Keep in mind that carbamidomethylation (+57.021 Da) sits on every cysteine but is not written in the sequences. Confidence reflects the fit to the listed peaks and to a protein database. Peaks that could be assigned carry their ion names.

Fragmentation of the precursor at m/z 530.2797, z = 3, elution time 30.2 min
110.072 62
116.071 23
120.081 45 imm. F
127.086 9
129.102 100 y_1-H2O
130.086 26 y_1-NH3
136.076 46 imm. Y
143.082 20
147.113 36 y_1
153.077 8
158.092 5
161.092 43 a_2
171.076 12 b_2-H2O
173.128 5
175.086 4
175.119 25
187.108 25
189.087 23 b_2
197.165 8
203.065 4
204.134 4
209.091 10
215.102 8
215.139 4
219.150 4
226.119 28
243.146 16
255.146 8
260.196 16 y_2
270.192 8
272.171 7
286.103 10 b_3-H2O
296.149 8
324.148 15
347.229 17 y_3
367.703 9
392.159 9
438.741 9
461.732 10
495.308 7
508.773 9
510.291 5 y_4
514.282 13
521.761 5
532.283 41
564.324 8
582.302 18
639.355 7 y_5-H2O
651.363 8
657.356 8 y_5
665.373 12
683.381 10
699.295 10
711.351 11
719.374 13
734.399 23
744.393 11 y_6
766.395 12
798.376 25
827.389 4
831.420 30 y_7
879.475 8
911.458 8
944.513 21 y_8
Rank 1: TSDVNKLSSFYSLK
Chance of being right: 99%
Not ruled out: none found
Theoretical neutral mass: 1587.8144 Da; Precursor mass error: +1.8 ppm; Cleavages seen: 9 of 13; Species: Homo sapiens; Measured neutral mass: 1587.817 Da; Residues whose order the peaks leave open: T1-S2, D3-K6

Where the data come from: The sample was sourced from Homo sapiens. Recorded for this sample: material: lung tissue; clinical group: lung squamous cell carcinoma tumor; method: label-free LC-MS/MS, Q Exactive, basic reversed-phase fractionation; fraction: bRPLC fraction 02. Fragmented using HCD.